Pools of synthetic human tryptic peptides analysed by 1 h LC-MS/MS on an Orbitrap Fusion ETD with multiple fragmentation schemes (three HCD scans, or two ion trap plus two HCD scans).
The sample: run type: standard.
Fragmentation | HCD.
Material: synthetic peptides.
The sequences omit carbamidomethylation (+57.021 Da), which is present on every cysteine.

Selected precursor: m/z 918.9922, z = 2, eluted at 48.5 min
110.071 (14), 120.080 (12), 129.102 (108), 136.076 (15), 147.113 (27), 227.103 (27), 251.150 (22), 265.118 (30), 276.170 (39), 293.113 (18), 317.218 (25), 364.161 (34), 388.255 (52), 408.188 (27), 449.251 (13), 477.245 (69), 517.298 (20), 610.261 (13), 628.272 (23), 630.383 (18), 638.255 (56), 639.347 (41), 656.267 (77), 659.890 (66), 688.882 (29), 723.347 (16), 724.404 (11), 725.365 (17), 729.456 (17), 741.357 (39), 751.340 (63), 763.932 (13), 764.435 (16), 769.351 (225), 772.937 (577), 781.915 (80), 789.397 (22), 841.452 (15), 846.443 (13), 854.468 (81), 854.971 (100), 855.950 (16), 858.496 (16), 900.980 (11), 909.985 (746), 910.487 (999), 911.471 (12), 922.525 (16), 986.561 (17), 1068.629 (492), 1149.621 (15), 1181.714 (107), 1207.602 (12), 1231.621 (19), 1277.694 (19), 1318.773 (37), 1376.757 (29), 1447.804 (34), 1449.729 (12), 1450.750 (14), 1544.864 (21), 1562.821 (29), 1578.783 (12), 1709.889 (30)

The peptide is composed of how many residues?
16 residues long.

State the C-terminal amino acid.
Residue: lysine (K).

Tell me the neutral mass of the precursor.
The neutral mass is 1835.970 Da, from (m/z − 1.00728) × 2.

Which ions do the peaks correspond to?
| m/z | ion |
|---|---|
| 147.113 | y1 |
| 317.218 | y3 |
| 388.255 | y4 |
| 517.298 | y5 |
| 630.383 | y6 |
| 729.456 | y7 |
| 858.496 | y8 |
| 1068.629 | y10 |
| 1181.714 | y11 |
| 1318.773 | y12 |
| 659.890 | y12++ |
| 1447.804 | y13 |
| 1544.864 | y14 |
| 772.937 | y14++ |
| 854.468 | y15++ |
| 293.113 | b2 |
| 656.267 | b5 |
| 769.351 | b6 |
| 1207.602 | b10 |
| 1449.729 | b12 |
| 725.365 | b12++ |
| 789.397 | b14++ |
| 129.102 | y1-H2O |
| 763.932 | y14-H2O++ |
| 638.255 | b5-H2O |
| 751.340 | b6-H2O |
| 265.118 | a2 |
| 628.272 | a5 |
| 741.357 | a6 |
| 909.985 | parent-H2O++ |
| 227.103 | internal PE |
| 251.150 | internal HL |
| 364.161 | internal PEH |
| 477.245 | internal PEHL |
| 110.071 | imm H |
| 136.076 | imm Y |
| 764.435 | y14-H2O++ M+1 |
| 854.971 | y15++ M+1 |
| 910.487 | parent-H2O++ M+1 |

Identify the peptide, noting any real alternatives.
1. EYPEHLPLEVLEAGIK (confidence 0.99)

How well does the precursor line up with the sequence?
Calc. m/z 918.9907, error +1.6 ppm.